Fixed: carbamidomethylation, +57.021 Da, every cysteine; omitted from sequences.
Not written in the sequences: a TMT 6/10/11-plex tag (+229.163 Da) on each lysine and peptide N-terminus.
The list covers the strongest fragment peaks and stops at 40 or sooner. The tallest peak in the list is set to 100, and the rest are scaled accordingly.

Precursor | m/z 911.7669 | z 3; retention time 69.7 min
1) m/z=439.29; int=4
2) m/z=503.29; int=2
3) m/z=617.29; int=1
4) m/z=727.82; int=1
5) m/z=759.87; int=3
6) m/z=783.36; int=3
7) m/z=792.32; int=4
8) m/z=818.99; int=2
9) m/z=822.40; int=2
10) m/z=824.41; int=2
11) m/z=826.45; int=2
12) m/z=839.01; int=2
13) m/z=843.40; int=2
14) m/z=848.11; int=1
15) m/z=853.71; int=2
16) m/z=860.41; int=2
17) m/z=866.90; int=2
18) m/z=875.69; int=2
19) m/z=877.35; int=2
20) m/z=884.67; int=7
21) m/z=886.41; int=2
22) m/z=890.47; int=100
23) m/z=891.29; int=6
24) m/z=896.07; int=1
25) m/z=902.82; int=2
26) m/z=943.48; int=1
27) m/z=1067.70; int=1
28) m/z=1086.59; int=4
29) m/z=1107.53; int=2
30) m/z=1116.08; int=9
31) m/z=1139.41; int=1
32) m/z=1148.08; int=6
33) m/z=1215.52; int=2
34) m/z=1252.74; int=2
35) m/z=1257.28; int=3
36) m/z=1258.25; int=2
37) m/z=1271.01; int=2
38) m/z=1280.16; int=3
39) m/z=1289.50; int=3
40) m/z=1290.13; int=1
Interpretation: SGENPEQDEAQKNFM(ox)DTYR
Assignment confidence: 99%
Mass error: +1.3 ppm
Backbone bonds with an ion: 6 of 18
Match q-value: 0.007
Taxon: Mus musculus
Peak labels: y3 at 439.29, y10^2 at 759.87, y11^2 at 824.41, b6 at 843.40, b8 at 1086.59, y16^2 at 1116.08, b16^2 at 1148.08, b18^2 at 1280.16

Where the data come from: The sample derives from Mus musculus. Experimental condition: strain: NIH3T3; material: cell lysate; extract: biotinylated 20(S)-hydroxycholesterol probe pulldown; method: TMT6plex labelling, real-time search. Protease for the digest: trypsin. The data were collected using CID fragmentation. Fragment masses are of low resolution, good to about 0.5 m/z.